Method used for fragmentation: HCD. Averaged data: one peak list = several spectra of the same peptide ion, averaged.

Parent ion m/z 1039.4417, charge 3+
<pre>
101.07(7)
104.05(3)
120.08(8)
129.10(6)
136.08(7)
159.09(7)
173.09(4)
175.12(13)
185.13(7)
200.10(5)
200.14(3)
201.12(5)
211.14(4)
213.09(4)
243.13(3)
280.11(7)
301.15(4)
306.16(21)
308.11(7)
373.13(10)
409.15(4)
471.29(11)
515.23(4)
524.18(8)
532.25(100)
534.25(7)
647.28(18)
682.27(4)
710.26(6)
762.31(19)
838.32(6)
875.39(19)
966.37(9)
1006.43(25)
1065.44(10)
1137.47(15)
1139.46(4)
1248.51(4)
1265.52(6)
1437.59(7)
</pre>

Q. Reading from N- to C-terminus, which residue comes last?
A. The residue is arginine (R).

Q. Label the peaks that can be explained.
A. y1 at 175.12; y2 at 306.16; y4 at 532.25; y5 at 647.28; y6 at 762.31; y7 at 875.39; y8 at 1006.43; y9 at 1137.47; y10 at 1265.52; b2 at 308.11; b3 at 409.15; b4 at 524.18; b5 at 710.26; b6 at 838.32; b7 at 966.37; b8 at 1065.44; y4-NH3 at 515.23; y10-NH3 at 1248.51; a2 at 280.11; a5 at 682.27; int TA at 173.09; int AQ at 200.10; int DP at 213.09; int IE at 243.13; int TAQ at 301.15; int QED at 373.13; imm Q at 101.07; imm M at 104.05; imm F at 120.08; imm W at 159.09

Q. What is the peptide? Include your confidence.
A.
- C[+57.0215]FTDWQQVQEDIETAQMMLDDPEMR	99%

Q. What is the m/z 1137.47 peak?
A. You are looking at y9 at m/z 1137.47, which corresponds to the last 9 residues (MMLDDPEMR), charge 1+.

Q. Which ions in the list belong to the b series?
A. b2, b3, b4, b5, b6, b7 and b8.

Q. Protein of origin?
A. Peptide chain release factor RF1 (prfA, P0A7I0), residues 51 to 75.